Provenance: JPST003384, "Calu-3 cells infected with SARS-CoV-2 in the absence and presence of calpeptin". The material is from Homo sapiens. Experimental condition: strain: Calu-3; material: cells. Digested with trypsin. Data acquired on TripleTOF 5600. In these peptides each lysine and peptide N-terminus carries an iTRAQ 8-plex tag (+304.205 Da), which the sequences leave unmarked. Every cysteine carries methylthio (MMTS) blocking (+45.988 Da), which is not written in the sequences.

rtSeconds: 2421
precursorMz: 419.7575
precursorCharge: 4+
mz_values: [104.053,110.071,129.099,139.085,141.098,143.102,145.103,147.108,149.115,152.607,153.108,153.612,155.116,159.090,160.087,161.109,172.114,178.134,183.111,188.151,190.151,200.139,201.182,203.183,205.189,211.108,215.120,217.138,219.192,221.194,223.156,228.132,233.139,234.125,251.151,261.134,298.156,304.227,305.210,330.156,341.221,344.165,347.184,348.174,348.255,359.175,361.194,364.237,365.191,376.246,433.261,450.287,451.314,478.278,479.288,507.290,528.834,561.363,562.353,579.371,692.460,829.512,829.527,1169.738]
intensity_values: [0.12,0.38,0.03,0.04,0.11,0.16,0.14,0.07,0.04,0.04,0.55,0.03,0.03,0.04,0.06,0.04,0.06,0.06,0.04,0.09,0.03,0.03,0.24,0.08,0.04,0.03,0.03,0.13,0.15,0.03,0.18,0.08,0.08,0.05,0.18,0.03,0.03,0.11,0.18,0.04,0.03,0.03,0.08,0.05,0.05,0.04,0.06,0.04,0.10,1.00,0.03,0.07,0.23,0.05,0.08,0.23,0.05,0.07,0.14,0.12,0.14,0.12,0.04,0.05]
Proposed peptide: AMINLHIQK
Estimated confidence: 99%
Also possible: -
Mods: only the fixed ones
Chemical formula: C61[13C]14H130N20[15N]2O18S
Calculated monoisotopic mass: 1675.0065 Da
Precursor mass error: -3.3 ppm
Backbone bonds with an ion: 7 of 8
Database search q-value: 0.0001
From protein: CDGSH iron-sulfur domain-containing protein 1 (CISD1, Q9NZ45)
Protein positions: 43-51
Protein's organism: Homo sapiens
Measured neutral mass: 1675.001 Da
Order not shown by the fragments: N4-L5
Fragment matches: 104.05 (immonium M), 110.07 (immonium H), 305.21 (intact tag), 348.26 (a1), 359.18 (int MIN), 364.24 (int LHI), 365.19 (int NLH), 376.25 (b1), 451.31 (y1), 478.28 (int INLH), 479.29 (a2), 507.29 (b2), 528.83 (y6^2), 561.36 (y2-18), 562.35 (y2-17), 579.37 (y2), 692.46 (y3), 829.53 (y4), 1169.74 (y7)